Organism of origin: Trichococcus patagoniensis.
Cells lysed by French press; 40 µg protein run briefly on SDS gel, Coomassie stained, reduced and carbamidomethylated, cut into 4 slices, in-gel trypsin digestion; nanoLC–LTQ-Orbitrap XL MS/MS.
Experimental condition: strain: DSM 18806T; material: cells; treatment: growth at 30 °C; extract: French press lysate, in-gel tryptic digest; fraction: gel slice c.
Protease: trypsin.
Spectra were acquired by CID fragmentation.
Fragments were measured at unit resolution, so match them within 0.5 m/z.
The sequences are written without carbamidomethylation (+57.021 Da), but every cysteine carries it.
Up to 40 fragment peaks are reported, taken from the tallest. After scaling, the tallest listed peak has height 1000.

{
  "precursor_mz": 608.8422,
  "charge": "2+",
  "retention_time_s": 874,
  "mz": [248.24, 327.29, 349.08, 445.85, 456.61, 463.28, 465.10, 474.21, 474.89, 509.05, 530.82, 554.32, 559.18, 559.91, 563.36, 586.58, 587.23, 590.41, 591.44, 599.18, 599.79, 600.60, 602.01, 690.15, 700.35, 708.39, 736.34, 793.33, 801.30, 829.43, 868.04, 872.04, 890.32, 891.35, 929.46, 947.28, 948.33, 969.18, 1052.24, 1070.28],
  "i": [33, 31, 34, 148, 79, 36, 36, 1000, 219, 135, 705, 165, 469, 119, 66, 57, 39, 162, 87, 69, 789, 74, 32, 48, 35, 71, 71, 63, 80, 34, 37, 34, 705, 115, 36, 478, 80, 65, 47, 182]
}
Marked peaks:
248.24	y2 +TK
349.08	y3 +T
509.05	y4 +C
736.34	y6 +KV
793.33	y7 +G
890.32	y8 +P
445.85	y8^2
947.28	y9 +G
474.21	y9^2
530.82	y10^2 +I
559.18	y11^2 +G
708.39	b8
969.18	b10 +CT
1070.28	b11 +T
929.46	y9-18
463.28	b6-18
690.15	b8-18
599.79	parent-18^2
891.35	y8 M+1
948.33	y9 M+1
Possible peptides: {"VGIGPGKVCTTK": 0.99}
Mods: only the fixed ones; Elemental formula: C52H93N15O16S; Theoretical neutral mass: 1215.6645 Da; Error: +4.4 ppm; Bond coverage: 10 of 11; From protein: GMP reductase (guaC, A0A2T5IK28); Taxon: Trichococcus patagoniensis; Measured neutral mass: 1215.670 Da